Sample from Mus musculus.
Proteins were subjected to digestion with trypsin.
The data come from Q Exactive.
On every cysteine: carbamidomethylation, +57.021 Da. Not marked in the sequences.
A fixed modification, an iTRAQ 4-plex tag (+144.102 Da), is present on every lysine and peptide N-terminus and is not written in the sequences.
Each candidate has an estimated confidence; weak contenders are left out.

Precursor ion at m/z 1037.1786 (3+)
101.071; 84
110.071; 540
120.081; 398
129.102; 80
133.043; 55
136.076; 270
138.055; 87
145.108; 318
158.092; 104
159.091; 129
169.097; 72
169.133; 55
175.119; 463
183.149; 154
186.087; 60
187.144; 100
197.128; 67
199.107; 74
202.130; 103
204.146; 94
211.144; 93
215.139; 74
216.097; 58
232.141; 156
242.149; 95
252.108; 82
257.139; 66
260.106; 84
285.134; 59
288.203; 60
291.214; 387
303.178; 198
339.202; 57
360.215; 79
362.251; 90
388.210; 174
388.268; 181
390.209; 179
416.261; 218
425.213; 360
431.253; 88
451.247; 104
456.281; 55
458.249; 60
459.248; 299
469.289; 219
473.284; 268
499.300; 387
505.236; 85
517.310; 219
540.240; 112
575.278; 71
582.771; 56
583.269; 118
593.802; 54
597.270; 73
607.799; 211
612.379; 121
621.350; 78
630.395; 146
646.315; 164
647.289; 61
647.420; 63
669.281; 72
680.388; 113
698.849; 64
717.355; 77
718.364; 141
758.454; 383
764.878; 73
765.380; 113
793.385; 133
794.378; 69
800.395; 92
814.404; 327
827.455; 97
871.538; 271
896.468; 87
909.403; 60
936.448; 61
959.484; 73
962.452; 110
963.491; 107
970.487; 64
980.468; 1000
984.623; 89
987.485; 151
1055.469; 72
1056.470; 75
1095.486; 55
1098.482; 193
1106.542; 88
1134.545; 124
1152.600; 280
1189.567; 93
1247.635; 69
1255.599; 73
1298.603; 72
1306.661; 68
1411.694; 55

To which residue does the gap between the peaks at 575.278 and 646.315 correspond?
The separation is 71.037, consistent with alanine (A) at residue mass 71.037.

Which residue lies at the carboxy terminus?
The residue is arginine (R).

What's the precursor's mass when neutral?
Taking the proton mass 1.00728 off the m/z and then multiplying by 3 gives 3108.514 Da.

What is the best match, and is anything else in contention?
  ETAEAFLGHNVTNAVITVPAYFN[Deamidated]DSQR, probability 0.90

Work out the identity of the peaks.
imm. H 110.071; y1 175.119; imm. F 120.081; tag ion 145.108; imm. Y 136.076; b10++ 607.799; y2 303.178; y9 1098.482; y3 390.209; b5 646.315; b6 793.385; b13++ M+1 765.380; b8 963.491; y1-NH3 158.092; b14++ 800.395; y4 505.236; imm. Q 101.071; b13++ 764.878; y11 1298.603; b4 575.278; b12-H2O++ 698.849; y12 1411.694